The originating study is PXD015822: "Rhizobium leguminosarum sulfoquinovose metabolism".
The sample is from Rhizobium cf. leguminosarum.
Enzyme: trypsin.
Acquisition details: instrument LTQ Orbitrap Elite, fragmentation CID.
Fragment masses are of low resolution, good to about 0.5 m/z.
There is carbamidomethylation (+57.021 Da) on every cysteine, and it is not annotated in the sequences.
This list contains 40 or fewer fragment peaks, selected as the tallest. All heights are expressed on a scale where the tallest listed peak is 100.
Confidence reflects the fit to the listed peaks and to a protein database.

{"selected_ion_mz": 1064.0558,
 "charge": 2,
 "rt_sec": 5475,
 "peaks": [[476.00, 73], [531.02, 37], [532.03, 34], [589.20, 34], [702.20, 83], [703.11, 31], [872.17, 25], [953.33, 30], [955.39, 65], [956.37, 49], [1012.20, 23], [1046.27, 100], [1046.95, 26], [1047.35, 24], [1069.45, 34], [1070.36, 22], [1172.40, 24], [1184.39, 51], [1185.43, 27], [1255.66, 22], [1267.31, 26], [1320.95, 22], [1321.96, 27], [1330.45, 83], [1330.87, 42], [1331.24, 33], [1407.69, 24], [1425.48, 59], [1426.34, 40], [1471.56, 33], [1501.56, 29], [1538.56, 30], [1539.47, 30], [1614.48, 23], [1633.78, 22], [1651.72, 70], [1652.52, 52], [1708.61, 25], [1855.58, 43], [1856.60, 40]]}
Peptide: AVESLAAETADGGPGVIIGFPR (leaning) or AVETLAADTADGGPGVIIGFPR (doubtful)
The evidence is split between these peptides.
Peak assignments, taking the likeliest candidate:
- y6, 702.20
- y4, 476.00
- b18, 1651.72
- y9, 955.39
- b16, 1425.48
- y12, 1184.39
- y9 isotope, 956.37
- b16 isotope, 1426.34
- y11, 1069.45
- y5, 589.20
- y6 isotope, 703.11
- b17, 1538.56
- b17 isotope, 1539.47
- y12 isotope, 1185.43
- b19, 1708.61
- b9, 872.17
- b13, 1172.40
- b18-H2O, 1633.78
- y11 isotope, 1070.36
- y13, 1255.66